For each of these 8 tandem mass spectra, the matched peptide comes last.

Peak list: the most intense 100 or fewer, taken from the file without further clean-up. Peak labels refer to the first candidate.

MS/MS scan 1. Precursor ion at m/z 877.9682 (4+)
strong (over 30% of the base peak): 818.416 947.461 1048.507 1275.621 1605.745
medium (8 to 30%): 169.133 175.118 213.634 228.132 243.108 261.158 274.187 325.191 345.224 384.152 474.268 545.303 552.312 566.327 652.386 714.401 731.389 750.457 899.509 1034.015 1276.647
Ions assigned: y1 +R (175.118), y2 +V (274.187), y3 +A (345.224), y4 +E (474.268), y5 +A (545.303), y6 +W (731.389), y7 +S (818.416), y8 +E (947.461), y9 +T (1048.507), y12 +GGL (1275.621), y16 (1605.745), b10 (899.509), b7-H2O (566.327), b9-H2O (750.457), int(LN) (228.132), int(NQ) (243.108), int(PVLNQ) (552.312)
Ranked matches:
  AAAGLTVALMPVLNQVAGLLGSGEGGLTESWAEAVR - 90%

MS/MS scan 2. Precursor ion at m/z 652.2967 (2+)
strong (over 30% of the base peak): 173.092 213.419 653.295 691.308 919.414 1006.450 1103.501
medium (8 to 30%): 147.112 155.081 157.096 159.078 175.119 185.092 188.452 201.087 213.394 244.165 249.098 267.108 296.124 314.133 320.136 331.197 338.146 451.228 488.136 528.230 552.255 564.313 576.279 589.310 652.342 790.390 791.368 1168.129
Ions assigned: y1 +K (147.112), y2 +P (244.165), y3 +S (331.197), y5 +MN (576.279), y6 +D (691.308), y8 +EV (919.414), y9 +S (1006.450), y10 +P (1103.501), y10 2+ (552.255), b2 +AE (201.087), a2 (173.092), int(PS-CO) (157.096), int(PS) (185.092), int(EPS-H2O) (296.124), int(EPS) (314.133), int(PSEVD) (528.230)
Ranked matches:
  AEPSEVDMNSPK - 99%

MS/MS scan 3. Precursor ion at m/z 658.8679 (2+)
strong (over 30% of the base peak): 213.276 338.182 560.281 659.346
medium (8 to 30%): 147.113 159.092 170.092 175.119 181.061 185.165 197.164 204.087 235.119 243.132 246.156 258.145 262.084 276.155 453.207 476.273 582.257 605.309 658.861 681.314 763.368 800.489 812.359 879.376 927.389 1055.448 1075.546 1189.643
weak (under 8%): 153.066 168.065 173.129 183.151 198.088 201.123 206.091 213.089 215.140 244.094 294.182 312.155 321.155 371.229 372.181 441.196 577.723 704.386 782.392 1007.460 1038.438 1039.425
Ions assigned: y1 +K (147.113), y2 +E (276.155), y4 +TV (476.273), y5 +E (605.309), y6 +V (704.386), y9 +ELE (1075.546), b3 +KLE (371.229), y2-H2O (258.145)
Ranked matches:
  KLELEVETVEK - 90%

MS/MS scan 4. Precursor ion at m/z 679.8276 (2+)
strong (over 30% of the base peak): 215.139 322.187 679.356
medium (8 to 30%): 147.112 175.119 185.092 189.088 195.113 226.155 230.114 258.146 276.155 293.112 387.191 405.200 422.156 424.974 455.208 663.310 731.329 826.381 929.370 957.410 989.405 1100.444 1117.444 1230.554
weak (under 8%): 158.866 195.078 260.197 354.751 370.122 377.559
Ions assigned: y1 +K (147.112), y2 +E (276.155), y3 +E (405.200), y5 +YY (731.329), y7 +EE (989.405), y9 +LQ (1230.554), y2-H2O (258.146), y3-H2O (387.191), y8-NH3 (1100.444), int(EEY) (422.156)
Ranked matches:
  KLQEEYYEEK - 99%

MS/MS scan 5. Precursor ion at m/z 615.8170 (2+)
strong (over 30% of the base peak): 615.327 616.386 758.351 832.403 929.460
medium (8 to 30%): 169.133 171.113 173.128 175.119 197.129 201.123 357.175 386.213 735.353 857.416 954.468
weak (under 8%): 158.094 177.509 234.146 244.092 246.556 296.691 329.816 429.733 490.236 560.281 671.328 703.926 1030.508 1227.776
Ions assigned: y2 +SK (234.146), y7 (735.353), y8 +P (832.403), y9 +P (929.460), y10 +T (1030.508), b2 +SL (201.123), a2 (173.128)
Ranked matches:
  SLTPPPSSTESK - 90%

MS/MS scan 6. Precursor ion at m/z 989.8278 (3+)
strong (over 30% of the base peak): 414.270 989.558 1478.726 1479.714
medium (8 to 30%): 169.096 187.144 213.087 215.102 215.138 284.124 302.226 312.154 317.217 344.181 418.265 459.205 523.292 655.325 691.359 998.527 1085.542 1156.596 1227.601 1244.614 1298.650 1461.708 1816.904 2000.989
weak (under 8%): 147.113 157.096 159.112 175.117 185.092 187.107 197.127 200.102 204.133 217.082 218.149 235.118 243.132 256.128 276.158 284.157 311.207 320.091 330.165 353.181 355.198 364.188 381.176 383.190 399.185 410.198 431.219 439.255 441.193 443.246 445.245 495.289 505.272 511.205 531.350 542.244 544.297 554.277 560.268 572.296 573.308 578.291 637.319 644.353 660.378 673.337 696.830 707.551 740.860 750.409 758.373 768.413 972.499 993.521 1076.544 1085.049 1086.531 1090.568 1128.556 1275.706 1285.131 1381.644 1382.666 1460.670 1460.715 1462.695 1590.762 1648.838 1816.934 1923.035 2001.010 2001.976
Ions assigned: y1 +R (175.117), y6 (758.373), y8 +TI (972.499), y11 +GSQ (1244.614), y13 +PH (1478.726), y15 +GI (1648.838), y17 +PA (1816.934), y19 +PS (2001.010), y21 2+ +PA (1085.049), y22 2+ +S (1128.556), b2 +VD (215.102), y11-NH3 (1227.601), y13-H2O (1460.715), y13-NH3 (1461.708), y21-NH3 2+ (1076.544), b3-H2O (284.124), b4-H2O (383.190), a2 (187.107), int(SPA) (256.128), int(VPD) (312.154), int(SPAP) (353.181), int(VSPA) (355.198), int(DSVP) (399.185), int(PSPAGI) (523.292)
Ranked matches:
  VDSVPDVSPAPSPAGIPHGSQTIGNHFQR - 90%

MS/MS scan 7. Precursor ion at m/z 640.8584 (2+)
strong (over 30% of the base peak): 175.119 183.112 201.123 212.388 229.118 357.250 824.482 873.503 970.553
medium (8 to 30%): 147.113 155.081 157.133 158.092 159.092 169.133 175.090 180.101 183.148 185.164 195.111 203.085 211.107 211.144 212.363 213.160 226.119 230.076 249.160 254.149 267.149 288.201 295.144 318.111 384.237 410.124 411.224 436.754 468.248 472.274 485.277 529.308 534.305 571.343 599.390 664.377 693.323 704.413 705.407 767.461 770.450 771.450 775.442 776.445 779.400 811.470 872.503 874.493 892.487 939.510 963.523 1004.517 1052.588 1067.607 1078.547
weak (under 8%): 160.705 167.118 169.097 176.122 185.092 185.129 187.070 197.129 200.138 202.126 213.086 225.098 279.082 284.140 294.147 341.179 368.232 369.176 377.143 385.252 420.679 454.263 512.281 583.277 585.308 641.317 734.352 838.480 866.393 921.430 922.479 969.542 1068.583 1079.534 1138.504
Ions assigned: y1 +K (147.113), y3 +PL (357.250), y4 +D (472.274), y5 +V (571.343), y7 +PV (767.461), y7 2+ (384.237), y8 +G (824.482), y9 +D (939.510), y10 +L (1052.588), b2 +EV (229.118), y4-H2O (454.263), y9-NH3 (922.479), b2-H2O (211.107), a2 (201.123), int(GPV) (254.149), int(DGPV) (369.176), int(PVVD) (411.224), a2 isotope (202.126)
Ranked matches:
  EVLDGPVVDPLK - 99%

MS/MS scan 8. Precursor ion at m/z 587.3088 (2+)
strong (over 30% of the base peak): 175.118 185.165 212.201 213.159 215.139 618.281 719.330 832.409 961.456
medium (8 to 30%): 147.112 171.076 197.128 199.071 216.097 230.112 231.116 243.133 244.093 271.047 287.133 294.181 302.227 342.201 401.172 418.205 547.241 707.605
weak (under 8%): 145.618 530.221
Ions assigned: y1 +R (175.118), y3 +NE (418.205), y4 +E (547.241), y5 +A (618.281), y6 +T (719.330), y7 +L (832.409), y8 +E (961.456), b2 +VL (213.159), b3 +E (342.201), y2-NH3 (287.133), y3-NH3 (401.172), y4-NH3 (530.221), a2 (185.165), int(LT-H2O) (197.128), int(LT) (215.139), int(EN-CO) (216.097), int(LE) (243.133), int(EN) (244.093)
Ranked matches:
  VLELTAENER - 99%

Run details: Species sampled: Homo sapiens. The proteins underwent trypsin digestion. Tandem mass spectra were obtained on Q Exactive HF. Charge deconvolution was applied to those fragments whose charge was readable.